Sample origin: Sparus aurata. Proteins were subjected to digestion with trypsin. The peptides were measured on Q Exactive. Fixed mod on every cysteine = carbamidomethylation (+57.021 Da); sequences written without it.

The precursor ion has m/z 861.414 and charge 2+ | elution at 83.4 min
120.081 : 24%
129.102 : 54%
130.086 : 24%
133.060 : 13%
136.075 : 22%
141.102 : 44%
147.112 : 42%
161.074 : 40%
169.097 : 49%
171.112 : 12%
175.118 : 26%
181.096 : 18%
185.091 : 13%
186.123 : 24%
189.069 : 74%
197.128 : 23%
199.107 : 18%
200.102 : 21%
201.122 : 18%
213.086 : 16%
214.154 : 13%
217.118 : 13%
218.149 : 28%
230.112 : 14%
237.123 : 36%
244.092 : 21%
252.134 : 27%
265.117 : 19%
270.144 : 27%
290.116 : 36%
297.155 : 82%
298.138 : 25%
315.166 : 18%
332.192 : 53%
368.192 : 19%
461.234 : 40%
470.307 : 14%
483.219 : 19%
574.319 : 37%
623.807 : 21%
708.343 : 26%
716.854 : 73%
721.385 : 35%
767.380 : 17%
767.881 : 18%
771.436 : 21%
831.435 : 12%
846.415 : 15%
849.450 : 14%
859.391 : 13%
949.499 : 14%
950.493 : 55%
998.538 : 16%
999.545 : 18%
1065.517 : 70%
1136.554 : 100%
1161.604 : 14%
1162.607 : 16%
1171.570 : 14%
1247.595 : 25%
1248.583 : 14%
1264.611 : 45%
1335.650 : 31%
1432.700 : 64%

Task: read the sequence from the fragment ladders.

Precursor m/z = 861.414, charge = 2+, neutral mass = 1720.813 Da.

With water plus a proton (19.018) as the starting point, the y ladder from the C-terminus reads:
y1 147.112: +128.094 = K
y2 218.149: +71.037 = A
y3 332.192: +114.043 = N
y4 461.234: +129.042 = E
y5 574.319: +113.085 = L/I
y6 721.385: +147.066 = F
y7 849.450: +128.065 = Q
y8 950.493: +101.043 = T
y9 1065.517: +115.024 = D
y10 1136.554: +71.037 = A
y11 1264.611: +128.057 = Q
y12 1335.650: +71.039 = A
y13 1432.700: +97.050 = P
Difference between MH+ and the last y ion: 289.12 = an unread stretch

Reading the b ions from the N-terminus, with a proton (1.007) as the start:
b2 189.069: +188.062 = maybe G + M, or S + T; order not shown
b3 290.116: +101.047 = T

That gives [gap 188.062]TPAQADTQFLENAK; these steps do not settle the rest. L = Leu or Ile.

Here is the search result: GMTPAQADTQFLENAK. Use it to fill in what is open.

188.062 = GM (calculated 188.062)
The peptide's calculated mass is 1720.809 Da.

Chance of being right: 0.99
Fragment assignments: 120.081 immonium F | 129.102 y1-H2O | 130.086 y1-NH3 | 141.102 int. PA-CO | 147.112 y1 | 161.074 a2 | 169.097 int. PA | 171.112 int. TP-CO | 181.096 int. TP-H2O | 189.069 b2 | 199.107 int. TP | 200.102 int. AQ | 201.122 y2-NH3 | 218.149 y2 | 230.112 int. TQ | 244.092 int. EN | 252.134 int. TPA-H2O | 270.144 int. TPA | 290.116 b3 | 297.155 int. PAQ | 315.166 y3-NH3 | 332.192 y3 | 368.192 int. PAQA | 461.234 y4 | 483.219 int. PAQAD | 574.319 y5 | 623.807 y11-H2O^2+ | 708.343 y13-NH3^2+ | 716.854 y13^2+ | 721.385 y6 | 767.380 y14^2+ | 767.881 y14^2+ 13C | 831.435 y7-H2O | 849.450 y7 | 950.493 y8 | 1065.517 y9 | 1136.554 y10 | 1247.595 y11-NH3 | 1264.611 y11 | 1335.650 y12 | 1432.700 y13